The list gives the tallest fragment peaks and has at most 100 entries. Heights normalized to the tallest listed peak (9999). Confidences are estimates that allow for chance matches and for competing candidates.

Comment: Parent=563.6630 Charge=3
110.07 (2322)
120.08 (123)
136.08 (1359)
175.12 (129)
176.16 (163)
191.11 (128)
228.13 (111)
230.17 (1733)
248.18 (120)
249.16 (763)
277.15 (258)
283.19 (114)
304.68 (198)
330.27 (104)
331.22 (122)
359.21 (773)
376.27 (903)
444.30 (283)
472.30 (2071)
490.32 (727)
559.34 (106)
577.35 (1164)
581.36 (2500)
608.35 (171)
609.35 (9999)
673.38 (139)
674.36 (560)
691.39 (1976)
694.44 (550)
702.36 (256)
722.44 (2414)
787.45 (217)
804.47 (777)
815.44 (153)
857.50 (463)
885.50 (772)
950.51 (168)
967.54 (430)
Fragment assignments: 609.35 is b3, 581.36 is a3, 722.44 is b4, 110.07 is immonium H, 472.30 is b2, 691.39 is y4, 230.17 is tag ion, 136.08 is immonium Y, 577.35 is y3, 376.27 is y1, 804.47 is y5, 359.21 is b1, 885.50 is b5, 249.16 is int. IY-CO, 490.32 is y2, 674.36 is y4-NH3, 694.44 is a4, 857.50 is a5, 967.54 is y6, 444.30 is a2, 277.15 is int. IY, 787.45 is y5-NH3, 950.51 is y6-NH3, 673.38 is y4-H2O, 331.22 is a1, 228.13 is int. IN, 559.34 is y3-H2O
First choice: (+229.16)-EIHIYINSNK(+229.16) (almost certain, 99%)
Precursor mass error: +0.5 ppm
From protein: Dynein heavy chain, cytoplasmic (NEMVEDRAFT_v1g241316, A7RXA1)
Location: 3945-3954

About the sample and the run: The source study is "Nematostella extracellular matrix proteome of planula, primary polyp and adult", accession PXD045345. The specimen is from Nematostella vectensis. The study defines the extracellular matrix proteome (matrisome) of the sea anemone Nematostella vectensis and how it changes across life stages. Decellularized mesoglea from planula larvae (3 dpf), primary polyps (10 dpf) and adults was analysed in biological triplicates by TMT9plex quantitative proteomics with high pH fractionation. The sample was digested using trypsin. Instrument for these spectra: Q Exactive.